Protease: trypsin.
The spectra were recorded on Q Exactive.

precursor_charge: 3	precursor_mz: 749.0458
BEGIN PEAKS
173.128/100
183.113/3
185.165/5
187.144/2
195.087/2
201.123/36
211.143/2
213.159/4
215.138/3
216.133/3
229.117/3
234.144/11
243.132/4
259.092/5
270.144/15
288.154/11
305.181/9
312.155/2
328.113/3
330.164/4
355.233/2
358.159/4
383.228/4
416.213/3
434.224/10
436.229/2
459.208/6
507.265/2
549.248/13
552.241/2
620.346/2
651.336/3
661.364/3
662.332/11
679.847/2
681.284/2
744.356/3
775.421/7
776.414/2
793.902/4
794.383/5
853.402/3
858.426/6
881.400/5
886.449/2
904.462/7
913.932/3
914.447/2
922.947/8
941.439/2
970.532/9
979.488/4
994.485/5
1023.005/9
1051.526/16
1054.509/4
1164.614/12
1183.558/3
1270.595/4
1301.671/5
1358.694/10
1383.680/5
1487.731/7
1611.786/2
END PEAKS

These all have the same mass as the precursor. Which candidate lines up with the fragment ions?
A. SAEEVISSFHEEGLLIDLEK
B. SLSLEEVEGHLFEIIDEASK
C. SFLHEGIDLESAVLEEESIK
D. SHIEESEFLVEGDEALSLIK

B.

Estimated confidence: 0.99
Labelled peaks:
- a2, 173.128
- b2-H2O, 183.113
- int(GH), 195.087
- b2, 201.123
- int(LE-CO), 215.138
- y2-H2O, 216.133
- int(EV), 229.117
- y2, 234.144
- int(LE), 243.132
- int(EE), 259.092
- b3-H2O, 270.144
- b3, 288.154
- y3, 305.181
- int(SLE-H2O), 312.155
- int(SLE), 330.164
- int(EEV), 358.159
- b4-H2O, 383.228
- y4-H2O, 416.213
- y4, 434.224
- int(SLEE), 459.208
- y5, 549.248
- y11 2+, 651.336
- y6, 662.332
- y12 2+, 679.847
- y7, 775.421
- y14 2+, 793.902
- y15 2+, 858.426
- y8-H2O, 886.449
- y8, 904.462
- y16-H2O 2+, 913.932
- y16 2+, 922.947
- y17 2+, 979.488
- y18 2+, 1023.005
- y9, 1051.526
- y10, 1164.614
- y11, 1301.671
- y12, 1358.694
- y13, 1487.731